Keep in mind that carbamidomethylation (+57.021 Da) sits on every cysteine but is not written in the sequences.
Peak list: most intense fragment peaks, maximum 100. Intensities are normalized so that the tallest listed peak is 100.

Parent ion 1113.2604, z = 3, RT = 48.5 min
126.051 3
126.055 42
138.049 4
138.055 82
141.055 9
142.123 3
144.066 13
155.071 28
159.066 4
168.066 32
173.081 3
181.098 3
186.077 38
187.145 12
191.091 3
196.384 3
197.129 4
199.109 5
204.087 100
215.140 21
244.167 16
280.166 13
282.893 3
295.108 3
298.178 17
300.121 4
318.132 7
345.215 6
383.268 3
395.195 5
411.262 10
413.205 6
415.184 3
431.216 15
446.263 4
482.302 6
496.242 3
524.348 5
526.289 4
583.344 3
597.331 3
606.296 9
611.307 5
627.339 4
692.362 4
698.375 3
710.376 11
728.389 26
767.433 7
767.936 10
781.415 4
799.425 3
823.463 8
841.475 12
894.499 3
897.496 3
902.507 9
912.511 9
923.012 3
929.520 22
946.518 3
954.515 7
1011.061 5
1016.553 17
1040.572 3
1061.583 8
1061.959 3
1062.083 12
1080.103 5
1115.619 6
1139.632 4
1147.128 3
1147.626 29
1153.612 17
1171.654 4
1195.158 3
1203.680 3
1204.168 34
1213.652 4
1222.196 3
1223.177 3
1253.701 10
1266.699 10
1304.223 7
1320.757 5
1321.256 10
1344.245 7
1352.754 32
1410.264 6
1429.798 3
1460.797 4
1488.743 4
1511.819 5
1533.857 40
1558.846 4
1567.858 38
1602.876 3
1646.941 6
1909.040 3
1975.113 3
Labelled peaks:
- y2, 244.167
- y3, 345.215
- y4, 446.263
- y5, 606.296
- y8, 929.520
- y9, 1016.553
- y10, 1153.612
- y11, 1266.699
- y14, 1533.857
- y14++, 767.433
- y15, 1646.941
- y16++, 897.496
- y17++, 954.515
- y18++, 1011.061
- y19++, 1061.583
- y21++, 1147.626
- y22++, 1204.168
- y23++, 1253.701
- y24++, 1304.223
- y25++, 1352.754
- y26++, 1410.264
- y27++, 1460.797
- b2, 215.140
- b4, 431.216
- b7, 728.389
- b8, 841.475
- b9, 912.511
- y21-CH4SO++, 1115.619
- y22-H2O++, 1195.158
- y25-CH4SO++, 1320.757
- y25-NH3++, 1344.245
- b2-H2O, 197.129
- b3-H2O, 298.178
- b4-H2O, 413.205
- b6-H2O, 611.307
- b7-H2O, 710.376
- b8-H2O, 823.463
- b9-H2O, 894.499
- a2, 187.145
- ox HexNAc fragment, 138.055
- ox HexNAc fragment, 144.066
- ox HexNAc-2H2O, 168.066
- ox HexNAc-H2O, 186.077
- ox HexNAc, 204.087
- Y0++, 1567.858
- int PT-H2O, 181.098
- int PT, 199.109
- int TTD-H2O, 300.121
- int TTD, 318.132
- int PTVL, 411.262
- int TTDP, 415.184
- int PTVLA, 482.302
- y14++ M+1, 767.936
- y19++ M+1, 1062.083
- y25-CH4SO++ M+1, 1321.256
Candidate: ITTDPTVLATTLNM[+15.9949]LPGLIHSPLICTTPK + O-linked sugar of composition HexNAc1 (+203.079 Da) (site open) (0.90)
Observed mass: 3336.759 Da

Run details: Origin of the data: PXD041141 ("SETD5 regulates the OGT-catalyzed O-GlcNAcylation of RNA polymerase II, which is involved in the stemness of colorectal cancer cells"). Sample from Homo sapiens. Experimental condition: strain: HEK293T; material: cells, anti-FLAG immunoprecipitate (SETD5 gel band); genotype: Flag-SETD5 and OGT overexpression; treatment: Thiamet-G (OGA inhibitor); extract: anti-FLAG immunoprecipitation, in-gel tryptic digest. The digest was prepared with trypsin. Note that the data were acquired on Orbitrap Fusion Lumos with HCD fragmentation.